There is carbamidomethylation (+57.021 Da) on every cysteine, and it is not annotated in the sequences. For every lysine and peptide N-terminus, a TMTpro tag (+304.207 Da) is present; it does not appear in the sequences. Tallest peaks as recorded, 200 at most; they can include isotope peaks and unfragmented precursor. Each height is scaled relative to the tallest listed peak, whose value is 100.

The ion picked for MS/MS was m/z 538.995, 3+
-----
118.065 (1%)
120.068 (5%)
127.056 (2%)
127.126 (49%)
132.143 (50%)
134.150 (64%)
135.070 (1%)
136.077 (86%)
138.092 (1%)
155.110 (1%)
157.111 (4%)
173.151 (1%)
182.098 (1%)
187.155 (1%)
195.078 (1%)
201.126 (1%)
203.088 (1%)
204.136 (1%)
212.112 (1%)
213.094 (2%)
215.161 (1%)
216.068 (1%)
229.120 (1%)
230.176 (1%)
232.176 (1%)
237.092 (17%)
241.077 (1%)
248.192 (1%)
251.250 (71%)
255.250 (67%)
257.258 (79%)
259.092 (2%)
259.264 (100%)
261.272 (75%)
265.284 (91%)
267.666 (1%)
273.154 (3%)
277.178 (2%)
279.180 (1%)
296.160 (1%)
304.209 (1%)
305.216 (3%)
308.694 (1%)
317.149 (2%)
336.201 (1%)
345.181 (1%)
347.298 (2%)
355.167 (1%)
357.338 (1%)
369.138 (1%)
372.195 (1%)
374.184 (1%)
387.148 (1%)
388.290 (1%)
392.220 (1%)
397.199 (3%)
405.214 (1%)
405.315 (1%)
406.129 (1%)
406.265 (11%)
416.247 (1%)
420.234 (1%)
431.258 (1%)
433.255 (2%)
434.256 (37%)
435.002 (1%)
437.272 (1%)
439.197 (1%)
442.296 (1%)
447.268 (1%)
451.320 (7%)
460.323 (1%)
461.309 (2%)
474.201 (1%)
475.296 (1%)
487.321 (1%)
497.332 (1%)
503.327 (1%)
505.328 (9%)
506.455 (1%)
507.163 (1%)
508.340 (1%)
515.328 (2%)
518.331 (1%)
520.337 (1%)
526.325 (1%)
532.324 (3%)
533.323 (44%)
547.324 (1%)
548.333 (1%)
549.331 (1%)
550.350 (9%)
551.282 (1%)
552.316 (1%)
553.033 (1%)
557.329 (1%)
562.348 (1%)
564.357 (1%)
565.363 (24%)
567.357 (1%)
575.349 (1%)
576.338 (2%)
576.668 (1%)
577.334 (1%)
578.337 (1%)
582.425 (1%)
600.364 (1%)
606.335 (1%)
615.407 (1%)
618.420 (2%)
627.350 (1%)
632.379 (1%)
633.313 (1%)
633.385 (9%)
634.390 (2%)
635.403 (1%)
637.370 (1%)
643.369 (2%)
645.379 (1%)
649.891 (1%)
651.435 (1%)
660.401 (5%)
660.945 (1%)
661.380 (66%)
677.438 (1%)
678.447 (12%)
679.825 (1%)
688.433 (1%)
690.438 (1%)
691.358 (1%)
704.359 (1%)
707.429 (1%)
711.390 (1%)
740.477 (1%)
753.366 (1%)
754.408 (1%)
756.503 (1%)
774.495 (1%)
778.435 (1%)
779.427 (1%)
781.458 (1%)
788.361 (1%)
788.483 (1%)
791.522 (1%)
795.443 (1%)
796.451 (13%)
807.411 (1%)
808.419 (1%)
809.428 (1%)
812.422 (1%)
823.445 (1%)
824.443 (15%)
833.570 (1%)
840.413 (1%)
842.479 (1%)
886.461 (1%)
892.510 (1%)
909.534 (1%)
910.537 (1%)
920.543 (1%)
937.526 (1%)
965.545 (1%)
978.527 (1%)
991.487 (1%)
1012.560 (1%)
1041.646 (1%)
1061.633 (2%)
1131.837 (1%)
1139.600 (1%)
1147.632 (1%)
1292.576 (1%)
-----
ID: EVQYLLNK [0.99]
PTMs: only the fixed ones | Chemical formula: C62[13C]14H125N13[15N]4O20 | Calculated monoisotopic mass: 1613.9638 Da | Cleavages seen: 7 of 7
Ions assigned: 451.320 (y1), 565.363 (y2), 678.447 (y3), 791.522 (y4), 434.256 (b1), 533.323 (b2), 661.380 (b3), 824.443 (b4), 937.526 (b5), 548.333 (y2-NH3), 774.495 (y4-NH3), 643.369 (b3-H2O), 807.411 (b4-NH3), 1147.632 (b7-NH3), 406.265 (a1), 505.328 (a2), 633.385 (a3), 796.451 (a4), 909.534 (a5), 405.214 (int(QYL)), 136.077 (Y immonium), 305.216 (cleaved tag), 127.126 (reporter), 132.143 (reporter), 134.150 (reporter), 549.331 (y2-NH3 M+1), 634.390 (a3 M+1), 808.419 (b4-NH3 M+1), 809.428 (b4-NH3 M+2), 910.537 (a5 M+1)

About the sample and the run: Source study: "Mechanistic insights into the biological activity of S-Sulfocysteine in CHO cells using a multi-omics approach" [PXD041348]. This sample is of Cricetulus griseus origin. Experimental condition: run type: fraction series; strain: CHO-K1 GS; material: cells; extract: tryptic peptides, high pH reversed-phase fraction; fraction: fraction 3. Protease for the digest: trypsin. The experiment used timsTOF Pro as its mass spectrometer.